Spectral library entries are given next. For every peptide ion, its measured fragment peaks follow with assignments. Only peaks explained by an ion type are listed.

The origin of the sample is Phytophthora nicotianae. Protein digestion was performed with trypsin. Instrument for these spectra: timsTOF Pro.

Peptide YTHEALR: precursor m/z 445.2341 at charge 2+
237.123 1 a2+
239.114 2 internal TH
359.243 10 y3+
402.171 2 b3+
470.263 2 y4-H2O+
488.286 56 y4+
531.219 3 b4+
602.259 4 b5+
608.314 5 y5-NH3+
625.343 100 y5+
708.375 2 y6-H2O+
726.390 57 y6+
889.454 40 precursor+
Assignment confidence: 0.99

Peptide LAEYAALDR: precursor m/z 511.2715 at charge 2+
273.119 1 y2-NH3+
314.167 6 b3+
386.205 3 y3-NH3+
403.234 6 y3+
419.211 2 y7++
457.239 1 y4-NH3+
474.268 30 y4+
520.283 3 a5+
528.278 2 y5-NH3+
545.306 45 y5+
548.275 2 b5+
708.368 82 y6+
819.413 13 y7-H2O+
837.414 100 y7+
908.454 66 y8+
Assignment confidence: 0.99

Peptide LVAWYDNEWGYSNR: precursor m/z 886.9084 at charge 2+
284.202 4 b3+
376.193 4 y3+
442.279 7 a4+
470.277 8 b4+
539.258 6 y4+
596.279 13 y5+
605.344 2 a5+
633.340 9 b5+
736.810 2 y11-NH3++
748.374 5 b6+
771.825 3 y12-H2O++
782.362 13 y6+
877.902 5 precursor-H2O++
911.401 4 y7+
974.442 2 b8-NH3+
991.446 4 b8+
1025.440 5 y8+
1122.467 2 y9-H2O+
1140.480 19 y9+
1160.503 1 b9-NH3+
1177.527 2 b9+
1303.544 25 y10+
1489.628 19 y11+
1560.666 33 y12+
1659.719 2 y13+
1772.809 100 precursor+
Assignment confidence: 0.99

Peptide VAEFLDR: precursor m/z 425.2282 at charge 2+
273.119 2 y2-NH3+
290.143 1 y2+
386.208 2 y3-NH3+
403.229 12 y3+
533.274 2 y4-NH3+
550.301 41 y4+
661.333 10 y5-H2O+
679.343 93 y5+
732.364 3 y6-H2O+
750.381 100 y6+
Assignment confidence: 0.99